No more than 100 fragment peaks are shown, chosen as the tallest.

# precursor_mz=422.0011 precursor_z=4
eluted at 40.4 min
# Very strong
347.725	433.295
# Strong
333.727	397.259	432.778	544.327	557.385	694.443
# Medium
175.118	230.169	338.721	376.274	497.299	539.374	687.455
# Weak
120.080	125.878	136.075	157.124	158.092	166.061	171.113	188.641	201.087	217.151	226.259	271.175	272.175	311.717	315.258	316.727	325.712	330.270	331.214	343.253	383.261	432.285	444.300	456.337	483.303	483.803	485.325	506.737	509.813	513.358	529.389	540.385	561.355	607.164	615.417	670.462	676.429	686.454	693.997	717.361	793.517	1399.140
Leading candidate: (tmt)-ILTHVAEMQGK(tmt)
Est. probability: 99%
Modifications: a TMT 6/10/11-plex tag on the N-terminus and a TMT 6/10/11-plex tag on K11
Elemental formula: C69[13C]8H131N17[15N]2O20S
Monoisotopic mass: 1683.9748 Da
Precursor mass error: +0.3 ppm
Intensity explained: 72%
Bond coverage: 10 of 10
Protein: SUN domain-containing protein 2 (SUN2, Q9UH99)
Species: Homo sapiens
Neutral mass: 1683.975 Da
Residues whose order the peaks leave open: none
Assigned peaks: 376.274 (y1+); 188.641 (y1++); 433.295 (y2+); 217.151 (y2++); 561.355 (y3+); 343.253 (b1+); 456.337 (b2+); 557.385 (b3+); 694.443 (b4+); 347.725 (b4++); 793.517 (b5+); 397.259 (b5++); 432.778 (b6++); 497.299 (b7++); 544.327 (y3-NH3+); 539.374 (b3-H2O+); 676.429 (b4-H2O+); 338.721 (b4-H2O++); 315.258 (a1+); 529.389 (a3+); 171.113 (int(VA)); 201.087 (int(AE)); 230.169 (tag ion)

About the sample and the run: The sample comes from Homo sapiens. Sample conditions: strain: SaOS-2; material: osteosarcoma cells; tmt mix: MST4 overexpression and empty vector control, three replicates each. The protein sample was treated with trypsin for digestion. Run on Orbitrap Fusion, fragmented with HCD.